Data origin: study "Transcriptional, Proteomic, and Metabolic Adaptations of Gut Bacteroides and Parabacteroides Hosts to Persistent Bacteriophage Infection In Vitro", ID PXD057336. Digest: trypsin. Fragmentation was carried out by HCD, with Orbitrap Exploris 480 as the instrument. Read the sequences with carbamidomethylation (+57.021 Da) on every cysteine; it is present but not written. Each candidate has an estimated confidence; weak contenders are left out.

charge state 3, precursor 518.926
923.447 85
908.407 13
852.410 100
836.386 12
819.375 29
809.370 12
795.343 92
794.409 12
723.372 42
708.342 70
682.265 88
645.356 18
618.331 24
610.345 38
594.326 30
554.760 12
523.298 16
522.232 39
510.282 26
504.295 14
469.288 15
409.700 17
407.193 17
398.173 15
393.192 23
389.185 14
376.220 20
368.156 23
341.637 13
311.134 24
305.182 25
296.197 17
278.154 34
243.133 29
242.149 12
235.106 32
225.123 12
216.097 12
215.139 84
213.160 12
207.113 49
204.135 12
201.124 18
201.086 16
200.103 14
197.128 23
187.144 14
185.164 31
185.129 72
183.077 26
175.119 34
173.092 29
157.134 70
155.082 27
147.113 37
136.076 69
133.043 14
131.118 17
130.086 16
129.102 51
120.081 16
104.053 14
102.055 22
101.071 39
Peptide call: AYLVNTGW(+31.99)NGSGKR (prob. 0.40)
Ion assignments: 136.076 = immonium Y; 175.119 = y1; 207.113 = a2; 235.106 = b2; 409.700 = y7-H2O++; 504.295 = y5; 554.760 = y10++; 618.331 = y6; 819.375 = y7-NH3; 836.386 = y7